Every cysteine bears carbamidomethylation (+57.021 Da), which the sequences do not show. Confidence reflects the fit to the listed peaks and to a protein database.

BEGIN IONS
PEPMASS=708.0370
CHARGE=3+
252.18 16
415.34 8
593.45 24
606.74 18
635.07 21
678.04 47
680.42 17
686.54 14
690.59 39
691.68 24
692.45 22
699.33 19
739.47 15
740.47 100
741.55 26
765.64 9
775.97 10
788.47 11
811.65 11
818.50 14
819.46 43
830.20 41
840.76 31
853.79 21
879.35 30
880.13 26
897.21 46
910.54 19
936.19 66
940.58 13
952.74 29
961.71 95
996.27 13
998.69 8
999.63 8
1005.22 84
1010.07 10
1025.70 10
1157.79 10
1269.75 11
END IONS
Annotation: 252.18 is y(2) +PK(+8); 593.45 is y(5) +EVL; 740.47 is y(6) +F; 910.54 is y(8) +GL; 1025.70 is y(9) +D; 775.97 is y(13)++; 840.76 is y(14)++ +E; 897.21 is y(15)++ +I; 961.71 is y(16)++ +E; 1005.22 is y(17)++ +S; 606.74 is b(10)++; 765.64 is b(13)++ +GLF; 830.20 is b(14)++ +E; 879.35 is b(15)++ +V; 936.19 is b(16)++ +L; 952.74 is y(16)-H2O++; 996.27 is y(17)-H2O++; 415.34 is a(4); 680.42 is a(6); 699.33 is y(12)-NH3++ or y(12)-H2O++; 741.55 is y(6) iso1
Sequences that fit:
1) ISEIEK(+8)MEEDGLFEVLPK(+8) 99%
Modified residues: a heavy SILAC label on K6 and a heavy SILAC label on K18; Theoretical neutral mass: 2121.0886 Da; Error: +0.3 ppm; Share of listed intensity explained: 66%; Protein's organism: Staphylococcus aureus; Neutral mass: 2121.089 Da; Order taken from the database: K6-E9, G11-L12, P17-K18

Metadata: The sample under study is from Staphylococcus aureus subsp. aureus str. Newman. Recorded for this sample: strain: Newman; material: cells; medium: chemically defined medium without methionine; treatment: methionine addition after methionine deprivation; dose: 10 mM methionine. Protease used: trypsin. MS2 resolution: low (0.5 m/z tolerance).